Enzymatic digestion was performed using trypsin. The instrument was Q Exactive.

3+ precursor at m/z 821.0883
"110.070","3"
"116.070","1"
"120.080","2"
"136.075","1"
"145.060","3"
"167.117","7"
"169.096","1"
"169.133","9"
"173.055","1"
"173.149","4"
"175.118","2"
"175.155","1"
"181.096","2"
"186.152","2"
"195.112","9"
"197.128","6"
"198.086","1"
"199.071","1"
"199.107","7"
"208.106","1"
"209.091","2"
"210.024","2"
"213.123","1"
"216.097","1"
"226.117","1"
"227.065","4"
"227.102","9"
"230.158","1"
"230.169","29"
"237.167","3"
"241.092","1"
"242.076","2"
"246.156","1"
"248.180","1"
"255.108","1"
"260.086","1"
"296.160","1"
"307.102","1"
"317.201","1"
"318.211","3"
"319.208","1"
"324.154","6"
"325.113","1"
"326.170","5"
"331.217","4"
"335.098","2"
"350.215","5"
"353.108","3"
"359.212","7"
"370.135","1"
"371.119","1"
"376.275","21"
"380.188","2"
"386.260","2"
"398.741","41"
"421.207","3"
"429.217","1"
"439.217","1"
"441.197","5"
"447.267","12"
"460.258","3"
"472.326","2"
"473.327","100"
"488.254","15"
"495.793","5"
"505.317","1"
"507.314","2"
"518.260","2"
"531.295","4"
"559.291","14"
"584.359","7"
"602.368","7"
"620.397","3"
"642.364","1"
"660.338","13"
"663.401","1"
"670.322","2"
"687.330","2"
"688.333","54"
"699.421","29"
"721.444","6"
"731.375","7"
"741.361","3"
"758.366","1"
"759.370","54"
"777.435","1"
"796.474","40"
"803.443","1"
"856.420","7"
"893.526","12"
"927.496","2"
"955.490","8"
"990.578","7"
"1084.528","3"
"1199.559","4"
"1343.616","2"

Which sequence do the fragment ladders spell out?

From precursor m/z 821.0883 and charge 3+, the neutral mass comes to 2460.243 Da.

Series: y; read from: C-terminus; start: water plus a proton (19.018):
y1 376.275: +357.257 = K(+229.16)
y2 473.327: +97.052 = P
y3 602.368: +129.041 = E
y4 699.421: +97.053 = P
y5 796.474: +97.053 = P
y6 893.526: +97.052 = P
y7 990.578: +97.052 = P
From the last y ion up to MH+: 1470.67 = a gap of unknown composition

Series: b; read from: N-terminus; start: a proton (1.007):
b1 359.212: +358.205 = E with the terminal +229.16
b2 488.254: +129.042 = E
b3 559.291: +71.037 = A
b4 688.333: +129.042 = E
b5 759.370: +71.037 = A
b6 856.420: +97.050 = P
b7 955.490: +99.070 = V
b8 1084.528: +129.038 = E
b9 1199.559: +115.031 = D
b11 1343.616: +144.057 = possibly G + S

Given the precursor mass, the b ion at 1343.616 and the y ion at 990.578 break bonds that are 128.06 apart: Q

The steps fix [TMT6plex]-EEAEAPVED[gap 144.057]QPPPPEPK[TMT6plex], where a mass stands for residues that they leave open.

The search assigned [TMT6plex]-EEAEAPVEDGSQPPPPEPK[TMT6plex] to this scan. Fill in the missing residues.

144.057: GS, 144.053 by calculation
Whole peptide: calculated 2460.243 Da, measured 2460.243.

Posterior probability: 0.99
Ion assignments: 145.060: internal-GS, 167.117: internal-PP-CO, 169.096: internal-AP, 169.133: internal-PV-CO, 173.055: internal-DG, 195.112: internal-PP, 197.128: internal-PV, 198.086: internal-SQ-H2O, 199.107: internal-PE-CO, 209.091: internal-PE-H2O, 216.097: internal-SQ, 226.117: internal-QP, 227.102: internal-PE, 230.169: intact tag, 237.167: y2++, 242.076: internal-DGS-H2O, 260.086: internal-DGS, 324.154: internal-PPE, 326.170: internal-PVE, 331.217: a1, 350.215: y4++, 359.212: b1, 376.275: y1, 398.741: y5++, 421.207: internal-PPPE, 441.197: internal-PVED, 447.267: y6++, 460.258: a2, 473.327: y2, 488.254: b2, 495.793: y7++, 518.260: internal-PPPPE, 531.295: a3, 559.291: b3, 584.359: y3-H2O, 602.368: y3, 660.338: a4, 670.322: b4-H2O, 688.333: b4, 699.421: y4, 731.375: a5, 741.361: b5-H2O, 759.370: b5, 796.474: y5, 856.420: b6, 893.526: y6, 927.496: a7, 955.490: b7, 990.578: y7, 1084.528: b8, 1199.559: b9, 1343.616: b11